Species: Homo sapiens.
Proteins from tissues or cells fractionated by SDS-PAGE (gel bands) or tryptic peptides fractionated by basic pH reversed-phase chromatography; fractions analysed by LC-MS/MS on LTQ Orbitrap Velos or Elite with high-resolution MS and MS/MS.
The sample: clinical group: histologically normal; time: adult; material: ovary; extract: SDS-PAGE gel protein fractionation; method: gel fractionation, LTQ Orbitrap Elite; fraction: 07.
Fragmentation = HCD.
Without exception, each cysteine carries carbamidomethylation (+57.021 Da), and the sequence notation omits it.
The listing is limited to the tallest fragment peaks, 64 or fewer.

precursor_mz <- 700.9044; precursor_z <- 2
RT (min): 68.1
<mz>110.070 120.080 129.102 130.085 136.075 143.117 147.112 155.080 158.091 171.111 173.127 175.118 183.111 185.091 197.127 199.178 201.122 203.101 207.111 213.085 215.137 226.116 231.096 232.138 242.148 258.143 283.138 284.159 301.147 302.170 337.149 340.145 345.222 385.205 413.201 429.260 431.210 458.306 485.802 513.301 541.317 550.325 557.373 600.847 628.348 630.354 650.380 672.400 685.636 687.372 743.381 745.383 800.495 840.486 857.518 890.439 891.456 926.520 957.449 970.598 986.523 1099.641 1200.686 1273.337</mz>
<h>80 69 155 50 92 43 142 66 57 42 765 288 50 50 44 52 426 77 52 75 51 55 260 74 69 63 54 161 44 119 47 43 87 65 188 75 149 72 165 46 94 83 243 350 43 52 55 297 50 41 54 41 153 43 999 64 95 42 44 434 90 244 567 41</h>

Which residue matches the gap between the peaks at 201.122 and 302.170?
A gap of 101.048 fits threonine (T), residue mass 101.048.

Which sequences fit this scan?
TVTEIGKDVIGLR
Assignment confidence: 0.99

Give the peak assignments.
143.117 int(IG-CO), 158.091 y1-NH3+, 171.111 int(IG), 173.127 a2+, 175.118 y1+, 183.111 b2-H2O+, 201.122 b2+, 203.101 int(TE-CO), 213.085 int(TE-H2O), 231.096 int(TE), 284.159 b3-H2O+, 301.147 int(GKD), 302.170 b3+, 345.222 y3+, 385.205 int(DVIG), 413.201 b4-H2O+, 429.260 y8++, 431.210 b4+, 458.306 y4+, 485.802 y9++, 541.317 y10-H2O++, 550.325 y10++, 557.373 y5+, 600.847 y11++, 650.380 y12++, 672.400 y6+, 800.495 y7+, 840.486 y8-NH3+, 857.518 y8+, 970.598 y9+, 1099.641 y10+, 1200.686 y11+

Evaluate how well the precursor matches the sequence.
A theoretical m/z of 700.9090 puts the error at -6.6 ppm.

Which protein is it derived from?
Coatomer subunit alpha (COPA, P53621), residues 1205 to 1217.

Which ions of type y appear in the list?
y1, y3, y4, y5, y6, y7, y8, y9, y10, y11 and y12.